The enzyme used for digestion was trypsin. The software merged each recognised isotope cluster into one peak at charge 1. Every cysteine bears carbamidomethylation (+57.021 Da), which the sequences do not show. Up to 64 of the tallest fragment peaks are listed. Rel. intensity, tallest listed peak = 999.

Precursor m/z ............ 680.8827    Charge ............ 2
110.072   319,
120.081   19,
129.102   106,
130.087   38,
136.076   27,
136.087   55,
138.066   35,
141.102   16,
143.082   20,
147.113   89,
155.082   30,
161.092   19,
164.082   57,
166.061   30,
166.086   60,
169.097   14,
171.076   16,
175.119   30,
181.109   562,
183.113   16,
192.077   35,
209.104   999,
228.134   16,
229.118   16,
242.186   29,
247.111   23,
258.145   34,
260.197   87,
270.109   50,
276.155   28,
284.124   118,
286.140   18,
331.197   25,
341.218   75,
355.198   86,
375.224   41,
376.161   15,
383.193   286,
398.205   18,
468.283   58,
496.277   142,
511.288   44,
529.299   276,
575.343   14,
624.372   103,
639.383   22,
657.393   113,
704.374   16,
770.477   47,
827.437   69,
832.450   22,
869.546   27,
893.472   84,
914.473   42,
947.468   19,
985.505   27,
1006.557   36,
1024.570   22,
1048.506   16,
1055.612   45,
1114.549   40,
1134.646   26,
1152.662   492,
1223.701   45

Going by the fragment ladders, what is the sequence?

With m/z 680.8827 and charge 2+, the precursor has a neutral mass of 1359.751 Da.

y ladder, read from the C-terminal end, beginning with water plus a proton (19.018):
y1 147.113: +128.095 = K
y2 260.197: +113.084 = L/I
y3 375.224: +115.027 = D
y5 529.299: +154.075 = a gap that could be G + P
y6 657.393: +128.094 = K
y7 770.477: +113.084 = L/I
y8 869.546: +99.069 = V
y ion 1055.612: +186.066 = a gap that could be W, or A + D, or E + G
y ion 1152.662: +97.050 = P
y ion 1223.701: +71.039 = A
What remains between the final y ion and the whole peptide (MH+)? 137.06 = H

b ions, from the N-terminus, starting at a proton (1.007):
b2 209.104: +208.097 = a gap that could be A + H
b ion 704.374: +495.270 = an unassigned stretch

These steps get as far as HAP{186.066}VLK{154.075}DLK, leaving the gaps open. L stands for leucine or isoleucine, which have the same mass.

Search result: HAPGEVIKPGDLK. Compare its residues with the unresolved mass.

GE accounts for the 186.066 gap (calc. 186.064).
PG accounts for the 154.075 gap (calc. 154.074).
Peptide mass: 1359.751 Da (calculated).

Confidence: 0.99
Annotation: y(1) +K 147.11, y(2) +L 260.20, y(3) +D 375.22, y(5) +PG 529.30, y(6) +K 657.39, y(7) +I 770.48, y(8) +V 869.55, y(10) +GE 1055.61, y(11) +P 1152.66, y(12) +A 1223.70, b(2) +HA 209.10, b(7) 704.37, y(1)-H2O 129.10, y(1)-NH3 130.09, y(2)-H2O 242.19, y(5)-H2O 511.29, y(6)-H2O 639.38, y(11)-H2O 1134.65, a(2) 181.11, int AP-CO 141.10, int PG 155.08, int AP 169.10, int EV 229.12, int PGD 270.11, int PGE 284.12, int GEV 286.14, int PGEV 383.19, int KPGD 398.21, int PGEVI 496.28, int PGEVIK 624.37, imm(H) 110.07